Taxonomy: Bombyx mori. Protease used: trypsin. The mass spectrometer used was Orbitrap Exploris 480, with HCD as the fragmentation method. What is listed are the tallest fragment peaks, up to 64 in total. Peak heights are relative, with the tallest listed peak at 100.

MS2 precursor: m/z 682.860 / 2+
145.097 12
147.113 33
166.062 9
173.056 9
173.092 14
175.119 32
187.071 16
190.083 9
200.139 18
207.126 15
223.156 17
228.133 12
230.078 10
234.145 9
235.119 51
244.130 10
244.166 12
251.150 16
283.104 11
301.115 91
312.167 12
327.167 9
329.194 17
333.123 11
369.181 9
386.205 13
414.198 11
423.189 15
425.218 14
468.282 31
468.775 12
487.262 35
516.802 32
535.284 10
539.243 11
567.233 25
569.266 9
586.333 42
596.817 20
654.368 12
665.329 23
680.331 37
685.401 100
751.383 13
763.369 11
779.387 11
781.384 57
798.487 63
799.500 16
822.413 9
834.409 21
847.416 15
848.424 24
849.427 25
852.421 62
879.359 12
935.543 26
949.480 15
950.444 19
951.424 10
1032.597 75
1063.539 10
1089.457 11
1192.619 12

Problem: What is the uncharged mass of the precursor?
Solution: Evaluating 2 × (m/z − 1.00728) gives 1363.705 Da.

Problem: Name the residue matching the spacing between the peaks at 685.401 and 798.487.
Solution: With a residue mass of 113.084, leucine or isoleucine (L/I) matches the gap of 113.086.

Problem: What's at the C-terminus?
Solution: R = arginine.

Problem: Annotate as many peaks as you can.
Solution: 685.401 is y7; 1032.597 is y10; 798.487 is y8; 235.119 is PH internal; 586.333 is y6; 487.262 is y5; 516.802 is y10(2+); 175.119 is y1; 935.543 is y9; 567.233 is b5; 596.817 is y11(2+); 329.194 is y3; 223.156 is HI-CO internal; 251.150 is HI internal; 207.126 is PH-CO internal; 173.092 is b2; 312.167 is y3-NH3; 1192.619 is y11; 145.097 is a2; 779.387 is b7; 539.243 is a5; 333.123 is b3

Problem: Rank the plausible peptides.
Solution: TAC[Carbamidomethyl]PHIVVGTPGR [very high]

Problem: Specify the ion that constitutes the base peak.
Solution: The m/z 685.401 peak is y7, meaning the last 7 residues (VVGTPGR), charge 1+.

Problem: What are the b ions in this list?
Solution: b2, b3, b5 and b7.

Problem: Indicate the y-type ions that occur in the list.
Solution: y1, y3, y5, y6, y7, y8, y9, y10 and y11.